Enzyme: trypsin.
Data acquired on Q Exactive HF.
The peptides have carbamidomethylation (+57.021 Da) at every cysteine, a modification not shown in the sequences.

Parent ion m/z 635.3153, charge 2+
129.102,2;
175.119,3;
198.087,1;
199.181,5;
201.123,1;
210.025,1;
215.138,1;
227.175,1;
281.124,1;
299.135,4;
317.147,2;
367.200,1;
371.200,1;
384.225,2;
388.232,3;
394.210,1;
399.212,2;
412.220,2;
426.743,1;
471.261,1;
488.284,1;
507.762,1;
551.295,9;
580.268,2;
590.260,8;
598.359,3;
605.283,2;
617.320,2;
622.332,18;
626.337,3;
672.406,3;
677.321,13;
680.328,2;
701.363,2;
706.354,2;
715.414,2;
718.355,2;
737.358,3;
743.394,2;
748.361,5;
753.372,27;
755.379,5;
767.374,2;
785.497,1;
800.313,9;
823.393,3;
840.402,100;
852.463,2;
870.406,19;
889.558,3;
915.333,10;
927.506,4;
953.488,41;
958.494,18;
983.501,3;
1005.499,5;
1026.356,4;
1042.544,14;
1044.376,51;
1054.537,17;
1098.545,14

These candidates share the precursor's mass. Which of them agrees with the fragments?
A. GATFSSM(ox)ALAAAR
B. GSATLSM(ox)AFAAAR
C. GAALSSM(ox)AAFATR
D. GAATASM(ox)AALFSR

B, namely GSATLSM(ox)AFAAAR. Matches among the b and y ions: 2 for A, 7 for B, 2 for C and 1 for D.

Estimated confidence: 0.99
Peak assignments: 175.119 (y1+), 198.087 (b3-H2O+), 201.123 (int. LS), 215.138 (int. TL), 299.135 (b4-H2O+), 317.147 (b4+), 371.200 (y4-NH3+), 388.232 (y4+), 412.220 (b5-H2O+), 753.372 (y7+), 840.402 (y8+), 953.488 (y9+), 1054.537 (y10+)